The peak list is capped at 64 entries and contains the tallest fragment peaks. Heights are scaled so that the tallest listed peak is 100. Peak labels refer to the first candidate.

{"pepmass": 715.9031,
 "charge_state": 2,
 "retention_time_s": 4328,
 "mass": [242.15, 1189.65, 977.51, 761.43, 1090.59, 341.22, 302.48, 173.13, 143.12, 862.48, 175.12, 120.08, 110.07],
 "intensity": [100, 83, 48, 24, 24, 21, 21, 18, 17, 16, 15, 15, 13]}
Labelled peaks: y1 = 175.12, y6 = 761.43, y7 = 862.48, y8 = 977.51, y9 = 1090.59, y10 = 1189.65, b2 = 242.15, b3 = 341.22
Match: IQVIDTPYNLVR (confident, 99%)
Chemical formula: C65H107N17O19; Calculated mass: 1429.7929 Da; Explained intensity: 80%; Precursor neutral mass: 1429.792 Da; Stretches of unproven order: I1-Q2, P7-V11

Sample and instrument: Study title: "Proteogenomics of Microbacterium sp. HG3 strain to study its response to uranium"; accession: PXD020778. The biological material was derived from Microbacterium sp. Conditions of this sample: strain: HG3. Digested with trypsin. The peptides were measured on Q Exactive HF.